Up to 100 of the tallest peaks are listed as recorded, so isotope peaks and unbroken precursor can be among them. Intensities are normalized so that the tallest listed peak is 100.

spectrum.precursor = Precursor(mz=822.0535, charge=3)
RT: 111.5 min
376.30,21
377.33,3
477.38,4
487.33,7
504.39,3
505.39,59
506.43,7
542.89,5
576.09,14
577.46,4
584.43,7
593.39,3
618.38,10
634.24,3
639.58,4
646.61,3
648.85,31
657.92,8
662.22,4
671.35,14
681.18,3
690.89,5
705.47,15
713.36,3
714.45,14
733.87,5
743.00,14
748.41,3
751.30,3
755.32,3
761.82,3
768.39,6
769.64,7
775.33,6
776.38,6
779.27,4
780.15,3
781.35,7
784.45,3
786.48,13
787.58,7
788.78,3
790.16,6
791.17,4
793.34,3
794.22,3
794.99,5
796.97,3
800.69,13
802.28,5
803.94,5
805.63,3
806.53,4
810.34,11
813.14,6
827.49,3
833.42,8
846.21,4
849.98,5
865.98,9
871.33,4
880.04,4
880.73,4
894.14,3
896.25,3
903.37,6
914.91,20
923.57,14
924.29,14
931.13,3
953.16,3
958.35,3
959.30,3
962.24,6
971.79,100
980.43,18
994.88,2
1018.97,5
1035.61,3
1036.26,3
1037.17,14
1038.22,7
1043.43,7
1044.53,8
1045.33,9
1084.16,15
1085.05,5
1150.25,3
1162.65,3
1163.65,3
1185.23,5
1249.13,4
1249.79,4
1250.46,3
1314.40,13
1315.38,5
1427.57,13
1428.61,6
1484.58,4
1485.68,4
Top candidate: [TMT6plex]-QEFM[Oxidation]DGMTELGC[Carbamidomethyl]DSIEK[TMT6plex]
How sure: fairly high, 95%
Other contenders: [TMT6plex]-QEFMDGM[Oxidation]TELGC[Carbamidomethyl]DSIEK[TMT6plex] - very low, 5%
Localization is not certain.
Theoretical neutral mass: 2463.1373 Da | Precursor error: +0.5 ppm | Intensity explained: 55% | Backbone bonds with an ion: 11 of 16 | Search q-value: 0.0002 | Protein: DCN1-like protein 1 (DCUN1D1, Q96GG9) | Protein positions: 120-136 | Taxon: Homo sapiens
Fragment annotation (best match): b_15-18(2+) 971.79 | y_2 505.39 | b_9-18(2+) 648.85 | y_1 376.30 | b_14-18(2+) 914.91 | y_6 or b_15(2+) 980.43 | b_7 1084.16 | y_4 705.47 | b_14(2+) 924.29 | y_8(2+) 576.09 | b_11(2+) 743.00 | b_10(2+) 714.45 | b_10 1427.57 | b_9 1314.40 | y_3 618.38 | b_9(2+) 657.92 | y_13-18(2+) 833.42 | y_2 isotope 506.43 | b_4 781.35 | b_10 isotope 1428.61 | y_10(2+) 690.89 | b_9 isotope 1315.38 | b_7 isotope 1085.05 | b_11 1484.58 | b_11 isotope 1485.68 | b_3 634.24 | y_1 isotope 377.33 | b_5 896.25

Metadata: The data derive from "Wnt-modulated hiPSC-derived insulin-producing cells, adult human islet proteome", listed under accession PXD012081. This one is from Homo sapiens. Conditions of this sample: run type: fraction series; material: hiPSC-derived pancreatic endocrine cells and adult pancreatic islets (mixed in TMT pool); extract: basic pH reversed-phase peptide fraction. The protease here was trypsin. The fragmentation method was CID, and the measurements were made on Orbitrap Fusion. Fragment m/z values are accurate only to about 0.5.